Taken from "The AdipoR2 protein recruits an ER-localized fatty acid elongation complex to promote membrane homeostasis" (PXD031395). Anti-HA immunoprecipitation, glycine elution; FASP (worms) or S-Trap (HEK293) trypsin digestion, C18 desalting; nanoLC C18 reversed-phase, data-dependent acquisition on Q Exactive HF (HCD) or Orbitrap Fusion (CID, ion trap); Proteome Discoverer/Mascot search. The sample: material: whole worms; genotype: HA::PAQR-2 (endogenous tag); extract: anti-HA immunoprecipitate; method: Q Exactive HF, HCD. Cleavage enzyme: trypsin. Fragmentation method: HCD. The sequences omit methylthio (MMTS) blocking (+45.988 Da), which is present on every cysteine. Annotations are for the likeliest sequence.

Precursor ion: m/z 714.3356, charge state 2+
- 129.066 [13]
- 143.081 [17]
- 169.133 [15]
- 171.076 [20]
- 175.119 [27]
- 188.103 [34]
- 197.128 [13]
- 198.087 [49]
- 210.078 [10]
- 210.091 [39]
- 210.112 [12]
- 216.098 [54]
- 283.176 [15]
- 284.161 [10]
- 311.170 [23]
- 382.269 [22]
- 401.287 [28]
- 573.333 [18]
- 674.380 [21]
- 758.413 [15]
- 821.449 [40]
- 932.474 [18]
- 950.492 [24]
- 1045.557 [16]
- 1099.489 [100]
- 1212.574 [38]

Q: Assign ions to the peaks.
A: 175.12 [y1 +R], 401.29 [y3 +IL], 573.33 [y5 +GD], 674.38 [y6 +T], 821.45 [y7 +F], 950.49 [y8 +E], 1099.49 [y9 +C], 1212.57 [y10 +I], 216.10 [b2 +NT], 932.47 [y8-18], 198.09 [b2-18], 311.17 [b3-18], 188.10 [a2]

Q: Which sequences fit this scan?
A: NTICEFTGDILR
How sure: near certain, 99%

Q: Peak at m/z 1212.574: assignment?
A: You are looking at y10 at m/z 1212.574, which corresponds to the last 10 residues (ICEFTGDILR), charge 1+.